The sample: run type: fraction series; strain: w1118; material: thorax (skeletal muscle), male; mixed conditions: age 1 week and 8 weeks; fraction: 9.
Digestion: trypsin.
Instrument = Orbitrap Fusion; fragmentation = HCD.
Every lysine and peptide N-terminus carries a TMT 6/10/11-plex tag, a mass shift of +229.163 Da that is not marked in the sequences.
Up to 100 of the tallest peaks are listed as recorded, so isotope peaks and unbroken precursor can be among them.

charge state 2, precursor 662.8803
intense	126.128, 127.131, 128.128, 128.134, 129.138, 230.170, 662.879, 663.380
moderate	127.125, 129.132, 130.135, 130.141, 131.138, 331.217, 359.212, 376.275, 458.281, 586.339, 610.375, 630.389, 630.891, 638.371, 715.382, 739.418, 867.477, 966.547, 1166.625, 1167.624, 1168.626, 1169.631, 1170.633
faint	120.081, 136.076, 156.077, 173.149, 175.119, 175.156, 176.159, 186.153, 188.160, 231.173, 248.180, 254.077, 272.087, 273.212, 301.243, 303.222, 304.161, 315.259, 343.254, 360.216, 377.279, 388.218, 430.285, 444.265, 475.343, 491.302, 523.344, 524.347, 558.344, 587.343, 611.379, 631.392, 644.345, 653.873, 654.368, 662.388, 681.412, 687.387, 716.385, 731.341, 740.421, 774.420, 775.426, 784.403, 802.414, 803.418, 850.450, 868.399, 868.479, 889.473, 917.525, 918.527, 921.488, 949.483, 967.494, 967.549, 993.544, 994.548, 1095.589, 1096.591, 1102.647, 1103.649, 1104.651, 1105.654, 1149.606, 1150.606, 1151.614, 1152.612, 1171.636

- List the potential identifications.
  - EVQESFK (99%)

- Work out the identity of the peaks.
  662.88: parent++ | 230.17: tag ion | 663.38: parent++ iso1 | 127.13: reporter ion | 128.13: reporter ion | 128.13: reporter ion | 129.14: reporter ion | 126.13: reporter ion | 130.14: reporter ion | 376.28: y1 | 129.13: reporter ion | 127.13: reporter ion | 130.14: reporter ion | 131.14: reporter ion | 359.21: b1 | 331.22: a1 | 610.38: y3 | 715.38: b4 | 458.28: b2 | 586.34: b3 | 966.55: y6 | 739.42: y4 | 867.48: y5 | 802.41: b5 | 430.29: a2 | 523.34: y2 | 949.48: b6 | 687.39: a4 | 231.17: tag ion iso1 | 967.55: y6 iso1 | 120.08: F immonium | 716.39: b4 iso1 | 377.28: y1 iso1 | 558.34: a3 | 868.48: y5 iso1 | 611.38: y3 iso1 | 921.49: a6 | 850.45: y5-NH3 | 654.37: parent-NH3++ | 740.42: y4 iso1 | 360.22: b1 iso1 | 587.34: b3 iso1 | 653.87: parent-H2O++ | 803.42: b5 iso1 | 784.40: b5-H2O | 774.42: a5 | 524.35: y2 iso1

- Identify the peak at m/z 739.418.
  m/z 739.418: y4, the last 4 residues (ESFK), charge 1+.

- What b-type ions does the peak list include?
  b1, b2, b3, b4, b5 and b6.

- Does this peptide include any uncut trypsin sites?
  No site was missed.